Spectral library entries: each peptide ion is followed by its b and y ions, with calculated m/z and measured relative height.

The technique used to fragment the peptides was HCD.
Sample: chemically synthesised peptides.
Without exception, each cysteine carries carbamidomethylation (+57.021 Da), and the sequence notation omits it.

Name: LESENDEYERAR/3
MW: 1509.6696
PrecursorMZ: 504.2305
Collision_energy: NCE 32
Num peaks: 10
175.119 2 y1
243.134 10 b2
347.685 2 y5^2+
402.257 2 y3
412.206 10 y6^2+
469.720 2 y7^2+
526.741 8 y8^2+
591.263 6 y9^2+
634.779 100 y10^2+
699.300 36 y11^2+

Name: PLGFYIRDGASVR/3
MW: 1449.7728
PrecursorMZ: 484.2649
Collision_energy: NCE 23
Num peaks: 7
211.144 11 b2
268.166 2 b3
489.278 1 y5
518.780 5 y9^2+
592.315 4 y10^2+
620.825 100 y11^2+
677.367 35 y12^2+

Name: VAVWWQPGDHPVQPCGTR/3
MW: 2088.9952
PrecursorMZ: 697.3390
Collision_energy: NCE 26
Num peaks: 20
171.113 26 b2
175.119 2 y1
270.181 18 b3
456.261 10 b4
457.729 2 y8^2+
526.259 3 y9^2+
590.271 9 y5
612.283 3 y11^2+
642.340 4 b5
660.809 100 y12^2+
718.330 3 y6
724.839 13 y13^2+
770.398 3 b6
817.878 76 y14^2+
910.918 60 y15^2+
914.451 12 y8
960.452 16 y16^2+
995.971 6 y17^2+
1051.510 4 y9
1320.611 8 y12

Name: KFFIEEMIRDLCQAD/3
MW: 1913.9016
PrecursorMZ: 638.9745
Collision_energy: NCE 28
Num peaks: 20
134.045 31 y1
205.082 31 y2
276.171 2 b2
333.140 5 y3
333.186 2 b5^2+
397.708 3 b6^2+
423.239 2 b3
463.228 1 b7^2+
493.171 3 y4
536.323 5 b4
597.821 9 b9^2+
655.334 19 b10^2+
665.366 5 b5
711.876 71 b11^2+
791.891 83 b12^2+
794.408 13 b6
855.921 100 b13^2+
891.439 20 b14^2+
925.449 7 b7
990.467 1 y8

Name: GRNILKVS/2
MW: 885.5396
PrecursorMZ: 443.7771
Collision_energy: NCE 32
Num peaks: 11
106.050 2 y1
205.118 19 y2
214.130 3 b2
277.674 1 b5^2+
328.173 7 b3
333.213 7 y3
341.722 2 b6^2+
391.256 68 b7^2+
441.257 24 b4
554.341 100 b5
682.436 85 b6

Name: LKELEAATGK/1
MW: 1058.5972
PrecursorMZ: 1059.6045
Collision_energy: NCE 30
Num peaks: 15
204.134 14 y2
242.186 12 b2
305.182 20 y3
371.229 21 b3
376.219 26 y4
447.256 100 y5
484.313 20 b4
576.299 52 y6
613.356 31 b5
684.393 54 b6
689.383 53 y7
755.430 84 b7
818.425 40 y8
856.477 66 b8
913.499 30 b9

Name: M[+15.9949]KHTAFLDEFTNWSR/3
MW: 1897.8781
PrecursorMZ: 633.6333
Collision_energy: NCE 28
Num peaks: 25
175.119 11 y1
262.151 18 y2
276.138 4 b2
293.144 4 b5^2+
332.164 4 y5^2+
366.679 14 b6^2+
405.698 11 y6^2+
423.221 21 b7^2+
448.230 21 y3
480.734 46 b8^2+
545.255 36 b9^2+
562.273 50 y4
585.281 11 b5
618.790 18 b10^2+
663.321 100 y5
669.313 7 b11^2+
732.350 21 b6
810.389 64 y6
812.381 4 y13^2+
845.434 11 b7
939.432 32 y7
960.461 11 b8
1054.459 54 y8
1089.503 11 b9
1167.543 7 y9

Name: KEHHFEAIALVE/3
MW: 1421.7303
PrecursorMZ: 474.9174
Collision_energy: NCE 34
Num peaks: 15
148.060 100 y1
247.129 17 y2
258.145 1 b2
395.204 1 b3
404.690 6 b6^2+
440.209 35 b7^2+
496.751 46 b8^2+
532.263 73 b4
588.812 10 b10^2+
679.331 2 b5
808.374 2 b6
879.411 9 b7
992.495 5 b8
1063.532 16 b9
1176.616 3 b10

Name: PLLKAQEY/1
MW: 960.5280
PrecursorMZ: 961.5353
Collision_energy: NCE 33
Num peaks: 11
182.081 11 y1
211.144 100 b2
311.124 5 y2
324.228 69 b3
452.323 47 b4
510.219 5 y4
523.360 58 b5
638.314 51 y5
651.419 30 b6
751.398 20 y6
780.461 39 b7

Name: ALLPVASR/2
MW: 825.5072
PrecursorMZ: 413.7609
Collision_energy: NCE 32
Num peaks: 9
175.119 9 y1
185.128 33 b2
262.151 1 y2
265.158 28 y5^2+
321.700 2 y6^2+
333.188 19 y3
432.257 17 y4
529.309 100 y5
642.393 16 y6